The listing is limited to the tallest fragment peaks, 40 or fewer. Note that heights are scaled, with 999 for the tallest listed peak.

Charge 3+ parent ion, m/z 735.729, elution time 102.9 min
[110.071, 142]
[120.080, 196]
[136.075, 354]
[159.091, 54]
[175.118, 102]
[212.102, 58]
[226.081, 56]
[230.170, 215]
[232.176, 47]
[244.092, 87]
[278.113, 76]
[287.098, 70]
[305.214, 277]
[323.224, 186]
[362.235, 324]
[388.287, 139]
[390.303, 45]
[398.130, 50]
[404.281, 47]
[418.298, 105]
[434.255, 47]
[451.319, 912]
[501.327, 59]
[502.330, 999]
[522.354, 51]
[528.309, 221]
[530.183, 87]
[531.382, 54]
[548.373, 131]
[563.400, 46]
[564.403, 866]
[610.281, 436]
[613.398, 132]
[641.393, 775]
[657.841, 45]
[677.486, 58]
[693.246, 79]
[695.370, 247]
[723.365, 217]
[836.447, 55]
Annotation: 451.319 is y1 +K(tmtpro), 564.403 is y2 +I, 677.486 is y3 +I, 362.235 is b1 +(tmtpro)-G, 610.281 is b3 +PC(triox), 723.365 is b4 +I, 836.447 is b5 +I, 695.370 is a4, 287.098 is int(DNG), 136.075 is imm(Y), 305.214 is cleaved tag
Ranking:
1. (tmtpro)-GPC(triox)IIYNEDNGIIK(tmtpro), probability 0.90
Source protein: Large ribosomal subunit protein uL4 (Rpl4, Q9D8E6); Location: 206-219; Neutral mass: 2204.165 Da

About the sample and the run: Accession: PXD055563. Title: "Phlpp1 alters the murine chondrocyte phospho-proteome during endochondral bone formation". Derived from Mus musculus. Experimental condition: material: chondrocytes; extract: total protein (unenriched); fraction: 12. The protease here was trypsin. Data were collected on Orbitrap Fusion Lumos.